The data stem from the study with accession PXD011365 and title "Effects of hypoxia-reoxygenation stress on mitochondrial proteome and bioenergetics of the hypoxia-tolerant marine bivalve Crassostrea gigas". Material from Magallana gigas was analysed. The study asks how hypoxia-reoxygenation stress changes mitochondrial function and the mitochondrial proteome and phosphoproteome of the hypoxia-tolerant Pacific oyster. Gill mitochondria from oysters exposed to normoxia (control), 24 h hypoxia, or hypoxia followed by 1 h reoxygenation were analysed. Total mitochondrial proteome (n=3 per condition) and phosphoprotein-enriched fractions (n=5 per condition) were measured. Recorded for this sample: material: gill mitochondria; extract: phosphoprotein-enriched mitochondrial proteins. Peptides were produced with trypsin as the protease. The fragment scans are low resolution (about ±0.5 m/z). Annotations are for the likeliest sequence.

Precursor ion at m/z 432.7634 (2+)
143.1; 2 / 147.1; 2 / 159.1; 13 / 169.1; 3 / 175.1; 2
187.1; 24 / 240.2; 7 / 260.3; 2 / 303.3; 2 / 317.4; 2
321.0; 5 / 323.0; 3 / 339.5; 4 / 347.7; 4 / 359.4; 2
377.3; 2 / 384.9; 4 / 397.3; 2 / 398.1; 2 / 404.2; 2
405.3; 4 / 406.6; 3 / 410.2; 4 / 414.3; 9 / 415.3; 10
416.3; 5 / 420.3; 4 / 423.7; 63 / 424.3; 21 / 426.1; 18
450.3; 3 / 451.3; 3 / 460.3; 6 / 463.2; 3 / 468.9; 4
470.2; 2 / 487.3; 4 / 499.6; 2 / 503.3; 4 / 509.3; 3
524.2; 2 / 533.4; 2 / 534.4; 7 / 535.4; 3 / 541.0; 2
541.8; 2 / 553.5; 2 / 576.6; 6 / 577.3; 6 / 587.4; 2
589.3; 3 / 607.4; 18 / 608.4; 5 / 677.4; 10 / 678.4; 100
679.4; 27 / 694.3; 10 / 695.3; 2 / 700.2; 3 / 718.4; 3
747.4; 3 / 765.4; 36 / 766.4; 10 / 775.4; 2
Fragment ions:
147.1 → y1 +K
260.3 → y2 +I
359.4 → y3 +V
460.3 → y4 +T
607.4 → y5 +F
678.4 → y6 +A
765.4 → y7 +S
187.1 → b2 +VS
405.3 → b4 +AF
718.4 → b7 +TVI
589.3 → y5-H2O
747.4 → y7-H2O
169.1 → b2-H2O
240.2 → b3-H2O
587.4 → b6-H2O
159.1 → a2
577.3 → a6
423.7 → p-H2O 2+
608.4 → y5 iso1
679.4 → y6 iso1
766.4 → y7 iso1
ID: VSAFTVIK, probability 0.99
Elemental formula: C41H69N9O11; Precursor mass error: +0.7 ppm; Bonds covered: 7 of 7; Neutral mass: 863.512 Da; Order not fixed by the main ion series: none